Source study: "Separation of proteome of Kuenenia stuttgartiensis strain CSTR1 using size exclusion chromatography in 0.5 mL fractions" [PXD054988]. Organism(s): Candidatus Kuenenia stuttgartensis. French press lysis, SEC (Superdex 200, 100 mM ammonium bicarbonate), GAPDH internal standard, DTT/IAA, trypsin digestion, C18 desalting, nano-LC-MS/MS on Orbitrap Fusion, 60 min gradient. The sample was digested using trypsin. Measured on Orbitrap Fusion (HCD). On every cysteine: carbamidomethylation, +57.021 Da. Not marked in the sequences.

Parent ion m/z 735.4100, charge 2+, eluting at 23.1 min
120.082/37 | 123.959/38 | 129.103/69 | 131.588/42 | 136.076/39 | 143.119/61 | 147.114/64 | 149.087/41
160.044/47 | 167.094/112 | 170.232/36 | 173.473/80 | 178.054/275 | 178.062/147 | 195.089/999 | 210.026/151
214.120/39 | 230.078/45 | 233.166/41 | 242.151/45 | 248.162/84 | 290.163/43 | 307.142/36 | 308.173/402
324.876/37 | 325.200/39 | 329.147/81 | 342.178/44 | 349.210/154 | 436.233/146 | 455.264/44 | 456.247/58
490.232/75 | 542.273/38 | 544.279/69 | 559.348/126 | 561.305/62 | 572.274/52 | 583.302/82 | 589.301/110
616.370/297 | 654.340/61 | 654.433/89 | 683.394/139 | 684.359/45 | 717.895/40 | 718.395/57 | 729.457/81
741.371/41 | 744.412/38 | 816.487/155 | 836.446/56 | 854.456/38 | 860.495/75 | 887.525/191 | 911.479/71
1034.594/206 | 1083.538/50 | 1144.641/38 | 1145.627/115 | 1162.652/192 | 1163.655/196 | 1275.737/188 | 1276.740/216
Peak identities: 147.114 y1 +K; 248.162 y2 +T; 349.210 y3 +T; 559.348 y5 +PI; 616.370 y6 +G; 729.457 y7 +I; 816.487 y8 +S; 887.525 y9 +A; 1034.594 y10 +F; 1162.652 y11 +Q; 1275.737 y12 +I; 195.089 b2 +GH; 308.173 b3 +I; 436.233 b4 +Q; 583.302 b5 +F; 654.340 b6 +A; 741.371 b7 +S; 854.456 b8 +I; 911.479 b9 +G; 456.247 b9^2; 129.103 y1-H2O; 1144.641 y11-H2O; 1145.627 y11-NH3; 290.163 b3-H2O; 836.446 b8-H2O; 167.094 a2; 242.151 internal IQ; 120.082 immonium F; 1163.655 y11+i; 1276.740 y12+i
Candidates:
  GHIQFASIGPITTK | firm, 99%
Modified residues: none; Formula: C67H108N18O19; Share of listed intensity explained: 66%; Cleavages seen: 11 of 13; Precursor neutral mass: 1468.805 Da; Order taken from the database: G1-H2, P10-I11